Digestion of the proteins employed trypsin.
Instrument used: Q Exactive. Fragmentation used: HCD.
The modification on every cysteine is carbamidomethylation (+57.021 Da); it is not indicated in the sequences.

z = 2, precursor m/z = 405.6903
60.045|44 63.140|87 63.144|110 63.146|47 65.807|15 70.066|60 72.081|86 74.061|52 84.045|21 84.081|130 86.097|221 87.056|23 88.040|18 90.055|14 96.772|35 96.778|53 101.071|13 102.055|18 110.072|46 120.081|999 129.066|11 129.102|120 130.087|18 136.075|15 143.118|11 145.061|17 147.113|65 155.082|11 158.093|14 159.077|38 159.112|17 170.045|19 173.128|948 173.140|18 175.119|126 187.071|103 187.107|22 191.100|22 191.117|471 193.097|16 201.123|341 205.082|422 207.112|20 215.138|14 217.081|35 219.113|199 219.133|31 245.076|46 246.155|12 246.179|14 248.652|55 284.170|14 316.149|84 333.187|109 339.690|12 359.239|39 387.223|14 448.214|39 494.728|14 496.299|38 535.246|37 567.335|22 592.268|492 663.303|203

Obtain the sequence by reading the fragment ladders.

The neutral mass is 809.366 Da for the 2+ precursor at m/z 405.6903.

Reading from the C-terminal end, the y series starts at water plus a proton (19.018):
y1 175.119: +156.101 = R
y2 246.155: +71.036 = A
y3 333.187: +87.032 = S
y4 448.214: +115.027 = D
y5 535.246: +87.032 = S
y6 592.268: +57.022 = G
y7 663.303: +71.035 = A
Subtracting the last y ion from MH+: 147.07 = F

So the match is FAGSDSAR, and its mass works out to 809.367 Da.

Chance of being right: 0.99
Marked peaks:
60.045	imm. S
88.040	imm. D
101.071	int(AG-CO)
120.081	imm. F
129.066	int(AG)
145.061	int(GS)
158.093	y1-NH3
159.077	int(SA)
175.119	y1
191.117	a2
219.113	b2
246.155	y2
333.187	y3
448.214	y4
535.246	y5
592.268	y6
663.303	y7